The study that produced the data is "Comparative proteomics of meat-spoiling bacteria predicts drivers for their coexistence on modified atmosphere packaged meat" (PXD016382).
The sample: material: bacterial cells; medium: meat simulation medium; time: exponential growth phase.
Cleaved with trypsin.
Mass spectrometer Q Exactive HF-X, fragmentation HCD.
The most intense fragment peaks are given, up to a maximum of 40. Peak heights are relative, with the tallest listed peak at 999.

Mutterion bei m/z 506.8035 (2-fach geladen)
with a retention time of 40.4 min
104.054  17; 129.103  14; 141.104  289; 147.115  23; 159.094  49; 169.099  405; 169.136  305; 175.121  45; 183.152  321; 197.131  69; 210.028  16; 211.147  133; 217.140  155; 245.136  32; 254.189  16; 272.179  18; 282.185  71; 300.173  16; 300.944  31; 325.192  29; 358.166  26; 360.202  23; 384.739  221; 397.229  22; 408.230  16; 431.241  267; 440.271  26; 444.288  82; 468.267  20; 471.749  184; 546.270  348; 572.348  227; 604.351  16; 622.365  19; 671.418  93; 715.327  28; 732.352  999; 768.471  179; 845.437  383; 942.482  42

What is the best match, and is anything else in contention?
#1 IMPVGAPTVK 99%

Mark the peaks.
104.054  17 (immonium M); 129.103  14 (y1-H2O); 141.104  289 (n/a); 147.115  23 (y1); 159.094  49 (n/a); 169.099  405 (n/a); 169.136  305 (n/a); 175.121  45 (n/a); 183.152  321 (n/a); 197.131  69 (n/a); 210.028  16 (n/a); 211.147  133 (n/a); 217.140  155 (a2); 245.136  32 (b2); 254.189  16 (n/a); 272.179  18 (n/a); 282.185  71 (n/a); 300.173  16 (n/a); 300.944  31 (n/a); 325.192  29 (n/a); 358.166  26 (n/a); 360.202  23 (n/a); 384.739  221 (y8^2); 397.229  22 (n/a); 408.230  16 (n/a); 431.241  267 (n/a); 440.271  26 (n/a); 444.288  82 (y4); 468.267  20 (n/a); 471.749  184 (n/a); 546.270  348 (n/a); 572.348  227 (y6); 604.351  16 (n/a); 622.365  19 (n/a); 671.418  93 (y7); 715.327  28 (n/a); 732.352  999 (n/a); 768.471  179 (y8); 845.437  383 (n/a); 942.482  42 (n/a)

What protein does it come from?
Enolase (eno, A0AB35G0D6, Leuconostoc gelidum), residues 168 to 177; number of other genes with the same peptide: 1.

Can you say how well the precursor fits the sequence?
The m/z calculates to 506.7966, so the error is +13.6 ppm.

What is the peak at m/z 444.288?
At m/z 444.288: y4, corresponding to the last 4 residues (PTVK), charge 1+.